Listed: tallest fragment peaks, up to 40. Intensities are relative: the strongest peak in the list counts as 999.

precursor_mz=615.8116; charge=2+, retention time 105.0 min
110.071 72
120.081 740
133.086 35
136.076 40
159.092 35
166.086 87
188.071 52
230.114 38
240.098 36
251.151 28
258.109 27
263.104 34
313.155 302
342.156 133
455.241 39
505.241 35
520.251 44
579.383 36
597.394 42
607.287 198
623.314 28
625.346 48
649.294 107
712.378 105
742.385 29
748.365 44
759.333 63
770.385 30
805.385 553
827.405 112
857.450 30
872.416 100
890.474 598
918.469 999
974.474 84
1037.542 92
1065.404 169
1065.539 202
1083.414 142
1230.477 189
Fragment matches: 120.081 -> imm. F, 136.076 -> imm. Y, 166.086 -> y1, 313.155 -> y2, 520.251 -> b4, 649.294 -> b5, 748.365 -> b6, 805.385 -> b7, 890.474 -> a8, 918.469 -> b8, 1037.542 -> a9, 1065.539 -> b9
Interpretation: RYAEEVGIFF (99%)
Chemical formula: C59H83N13O16
Error: +0.5 ppm
Intensity explained: 66%
Bond coverage: 6 of 9
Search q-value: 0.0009
Precursor neutral mass: 1229.609 Da
Probable second peptide in the scan: QEFDSGLLHW, 2+, precursor 616.29. Ions: 258.109 -> b2, 342.156 -> y2, 455.241 -> y3, 625.346 -> y5, 712.378 -> y6, 827.405 -> y7, 974.474 -> y8

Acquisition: The sample under study is from Homo sapiens. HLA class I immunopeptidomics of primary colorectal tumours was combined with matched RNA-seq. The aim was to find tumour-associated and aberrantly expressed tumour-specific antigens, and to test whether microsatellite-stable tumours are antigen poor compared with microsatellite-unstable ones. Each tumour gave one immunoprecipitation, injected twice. The sample: material: primary tumor tissue (sigmoid colon); clinical group: colon adenocarcinoma; extract: HLA class I peptides (W6/32 immunoprecipitation). There was no protease digestion in this experiment. The data come from Orbitrap Ascend.